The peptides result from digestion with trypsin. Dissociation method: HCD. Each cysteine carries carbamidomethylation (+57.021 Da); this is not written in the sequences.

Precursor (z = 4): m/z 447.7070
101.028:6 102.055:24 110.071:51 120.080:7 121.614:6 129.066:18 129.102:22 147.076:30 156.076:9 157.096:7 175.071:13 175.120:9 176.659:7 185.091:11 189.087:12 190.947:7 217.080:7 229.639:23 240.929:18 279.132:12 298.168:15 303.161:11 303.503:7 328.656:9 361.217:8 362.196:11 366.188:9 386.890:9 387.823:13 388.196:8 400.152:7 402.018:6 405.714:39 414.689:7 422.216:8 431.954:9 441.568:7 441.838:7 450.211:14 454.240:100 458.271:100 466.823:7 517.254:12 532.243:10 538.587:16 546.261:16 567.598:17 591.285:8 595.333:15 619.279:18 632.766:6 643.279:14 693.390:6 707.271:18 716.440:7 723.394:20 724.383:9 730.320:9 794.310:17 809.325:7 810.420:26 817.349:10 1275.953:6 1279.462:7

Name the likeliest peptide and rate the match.
SSGRSGSM(+15.99)DPSGAHPSVR - very strong, 99%

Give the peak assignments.
immonium H = 110.071 | int(GA) = 129.066 | a2 = 147.076 | int(PS-CO) = 157.096 | b2 = 175.071 | y1 = 175.120 | int(PS) = 185.091 | y4(2+) = 229.639 | y5(2+) = 298.168 | y9(3+) = 303.161 | y3 = 361.217 | y7(2+) = 362.196 | b4 = 388.196 | y8(2+) = 405.714 | int(PSGAH) = 450.211 | y9(2+) = 454.240 | y4 = 458.271 | b6 = 532.243 | y16(3+) = 538.587 | y17(3+) = 567.598 | a7 = 591.285 | y5 = 595.333 | b7 = 619.279 | y7 = 723.394 | y8 = 810.420

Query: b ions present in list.
b2, b4, b6 and b7.

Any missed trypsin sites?
1 missed, following R4.

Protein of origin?
KH domain-containing, RNA-binding, signal transduction-associated protein 1 (KHDRBS1, Q07666), residues 14 to 31.

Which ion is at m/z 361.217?
The signal at m/z 361.217 corresponds to y3, namely the last 3 residues (SVR), charge 1+.